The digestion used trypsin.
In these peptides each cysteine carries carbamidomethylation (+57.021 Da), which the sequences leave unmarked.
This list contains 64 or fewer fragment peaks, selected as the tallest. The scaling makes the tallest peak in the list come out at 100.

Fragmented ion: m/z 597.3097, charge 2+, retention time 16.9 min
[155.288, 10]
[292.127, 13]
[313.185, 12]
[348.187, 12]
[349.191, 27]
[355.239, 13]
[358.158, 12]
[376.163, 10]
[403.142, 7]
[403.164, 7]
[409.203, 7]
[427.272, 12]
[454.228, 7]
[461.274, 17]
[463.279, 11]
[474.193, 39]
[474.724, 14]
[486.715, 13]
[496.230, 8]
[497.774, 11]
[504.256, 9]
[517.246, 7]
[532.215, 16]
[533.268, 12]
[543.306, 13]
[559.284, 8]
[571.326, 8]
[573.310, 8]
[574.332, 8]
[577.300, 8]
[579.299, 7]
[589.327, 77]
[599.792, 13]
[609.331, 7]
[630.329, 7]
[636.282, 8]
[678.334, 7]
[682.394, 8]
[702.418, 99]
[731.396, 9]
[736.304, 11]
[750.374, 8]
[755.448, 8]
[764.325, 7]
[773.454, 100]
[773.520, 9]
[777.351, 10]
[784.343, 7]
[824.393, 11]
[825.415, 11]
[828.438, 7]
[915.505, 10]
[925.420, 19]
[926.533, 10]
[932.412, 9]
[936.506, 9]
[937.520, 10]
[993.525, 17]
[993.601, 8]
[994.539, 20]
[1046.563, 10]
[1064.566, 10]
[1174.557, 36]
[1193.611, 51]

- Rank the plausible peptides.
  EAGYAIQLSNK [0.99]

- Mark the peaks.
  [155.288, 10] [unknown]
[292.127, 13] [int AGY]
[313.185, 12] [int AIQ]
[348.187, 12] [y(3)]
[349.191, 27] [unknown]
[355.239, 13] [unknown]
[358.158, 12] [unknown]
[376.163, 10] [unknown]
[403.142, 7] [unknown]
[403.164, 7] [b(4)-H2O]
[409.203, 7] [unknown]
[427.272, 12] [unknown]
[454.228, 7] [unknown]
[461.274, 17] [y(4)]
[463.279, 11] [unknown]
[474.193, 39] [b(5)-H2O]
[474.724, 14] [unknown]
[486.715, 13] [unknown]
[496.230, 8] [unknown]
[497.774, 11] [unknown]
[504.256, 9] [unknown]
[517.246, 7] [unknown]
[532.215, 16] [unknown]
[533.268, 12] [unknown]
[543.306, 13] [unknown]
[559.284, 8] [unknown]
[571.326, 8] [y(5)-H2O]
[573.310, 8] [unknown]
[574.332, 8] [unknown]
[577.300, 8] [unknown]
[579.299, 7] [unknown]
[589.327, 77] [y(5)]
[599.792, 13] [unknown]
[609.331, 7] [unknown]
[630.329, 7] [unknown]
[636.282, 8] [unknown]
[678.334, 7] [unknown]
[682.394, 8] [unknown]
[702.418, 99] [y(6)]
[731.396, 9] [unknown]
[736.304, 11] [unknown]
[750.374, 8] [unknown]
[755.448, 8] [y(7)-H2O]
[764.325, 7] [unknown]
[773.454, 100] [y(7)]
[773.520, 9] [unknown]
[777.351, 10] [unknown]
[784.343, 7] [unknown]
[824.393, 11] [unknown]
[825.415, 11] [unknown]
[828.438, 7] [b(8)-H2O]
[915.505, 10] [unknown]
[925.420, 19] [unknown]
[926.533, 10] [unknown]
[932.412, 9] [unknown]
[936.506, 9] [y(8)]
[937.520, 10] [unknown]
[993.525, 17] [y(9)]
[993.601, 8] [unknown]
[994.539, 20] [unknown]
[1046.563, 10] [y(10)-H2O]
[1064.566, 10] [y(10)]
[1174.557, 36] [unknown]
[1193.611, 51] [precursor]